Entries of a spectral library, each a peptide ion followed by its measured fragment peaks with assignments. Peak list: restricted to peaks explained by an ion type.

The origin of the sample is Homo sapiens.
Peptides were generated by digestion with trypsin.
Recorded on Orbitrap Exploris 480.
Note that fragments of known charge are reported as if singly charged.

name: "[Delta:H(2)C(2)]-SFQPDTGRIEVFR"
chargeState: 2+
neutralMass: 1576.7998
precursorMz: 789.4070
mz: [120.081, 158.093, 175.119, 233.129, 261.124, 389.182, 421.256, 586.805, 663.385, 732.884, 960.522, 977.554, 1157.555, 1172.607, 1189.631, 1300.659, 1403.702, 1577.806]
intensity: [5.2, 1.3, 6.1, 4.9, 3.8, 2.7, 2.0, 1.5, 1.1, 5.4, 1.0, 17.6, 1.9, 9.5, 6.2, 1.3, 1.5, 100.0]
ion: ["imm F", "y1-NH3+", "y1+", "a2+", "b2+", "b3+", "y3+", "y10-NH3++", "y5+", "y12++", "y8-NH3+", "y8+", "b10+", "y10-NH3+", "y10+", "y11-NH3+", "b12+", "precursor+"]
Confidence: 85%